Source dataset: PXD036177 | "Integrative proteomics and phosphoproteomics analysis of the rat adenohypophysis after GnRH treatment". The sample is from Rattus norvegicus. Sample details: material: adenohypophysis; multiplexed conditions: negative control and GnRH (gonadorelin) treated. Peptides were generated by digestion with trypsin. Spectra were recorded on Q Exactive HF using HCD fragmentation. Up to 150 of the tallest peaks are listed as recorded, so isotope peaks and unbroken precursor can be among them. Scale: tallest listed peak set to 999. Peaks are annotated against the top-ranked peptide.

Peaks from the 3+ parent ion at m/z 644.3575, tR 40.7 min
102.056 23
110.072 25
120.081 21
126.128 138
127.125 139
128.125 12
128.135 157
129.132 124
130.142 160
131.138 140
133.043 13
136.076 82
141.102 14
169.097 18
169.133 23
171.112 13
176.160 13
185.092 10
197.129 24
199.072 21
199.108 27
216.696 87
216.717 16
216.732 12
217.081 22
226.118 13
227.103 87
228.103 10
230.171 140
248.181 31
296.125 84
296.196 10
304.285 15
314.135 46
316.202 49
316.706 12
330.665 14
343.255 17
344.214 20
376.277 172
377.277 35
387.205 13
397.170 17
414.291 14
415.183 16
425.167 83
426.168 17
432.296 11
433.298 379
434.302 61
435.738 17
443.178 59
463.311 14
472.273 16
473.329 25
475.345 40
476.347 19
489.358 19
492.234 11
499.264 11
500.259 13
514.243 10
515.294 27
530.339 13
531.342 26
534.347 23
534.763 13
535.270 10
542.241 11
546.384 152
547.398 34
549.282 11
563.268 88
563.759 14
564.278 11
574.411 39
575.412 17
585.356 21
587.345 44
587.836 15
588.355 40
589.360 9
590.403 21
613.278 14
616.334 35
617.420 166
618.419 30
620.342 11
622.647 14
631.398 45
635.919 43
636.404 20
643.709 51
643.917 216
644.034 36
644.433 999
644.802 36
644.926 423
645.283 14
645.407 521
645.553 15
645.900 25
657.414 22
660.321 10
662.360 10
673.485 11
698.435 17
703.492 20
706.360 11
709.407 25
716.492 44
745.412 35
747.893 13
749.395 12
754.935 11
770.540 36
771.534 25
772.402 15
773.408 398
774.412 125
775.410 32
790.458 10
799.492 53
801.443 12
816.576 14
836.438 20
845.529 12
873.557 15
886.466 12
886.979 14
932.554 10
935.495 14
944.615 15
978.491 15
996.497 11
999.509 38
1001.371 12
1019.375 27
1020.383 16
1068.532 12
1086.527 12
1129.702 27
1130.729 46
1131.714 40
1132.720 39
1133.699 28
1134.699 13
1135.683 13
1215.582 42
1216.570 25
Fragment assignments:
| m/z | ion |
|---|---|
| 376.277 | y1 |
| 433.298 | y2 |
| 546.384 | y3 |
| 617.420 | y4 |
| 716.492 | y5 |
| 845.529 | y6 |
| 932.554 | y7 |
| 492.234 | b2 |
| 563.268 | b3 |
| 660.321 | b4 |
| 773.408 | b5 |
| 999.509 | b7 |
| 1086.527 | b8 |
| 1215.582 | b9 |
| 709.407 | b5-CH4SO |
| 1068.532 | b8-H2O |
| 745.412 | a5 |
| 296.125 | internal PES-H2O |
| 314.135 | internal PES |
| 443.178 | internal PESE |
| 102.056 | E immonium |
| 230.171 | cleaved tag |
| 126.128 | tag reporter |
| 127.125 | tag reporter |
| 128.125 | tag reporter |
| 128.135 | tag reporter |
| 129.132 | tag reporter |
| 130.142 | tag reporter |
| 131.138 | tag reporter |
| 377.277 | y1 iso1 |
| 434.302 | y2 iso1 |
| 618.419 | y4 iso1 |
| 774.412 | b5 iso1 |
| 775.410 | b5 iso2 |
Plausible peptides:
1. [+229.1629]-DM[+15.9949]APLPESEVALGK[+229.1629] (0.99)
Mods: a TMT 6/10/11-plex tag on the N-terminus, oxidation on M2 and a TMT 6/10/11-plex tag on K14; Elemental formula: C79[13C]8H145N17[15N]2O27S; Backbone bonds with an ion: 11 of 13; Organism: Rattus norvegicus; Precursor neutral mass: 1930.051 Da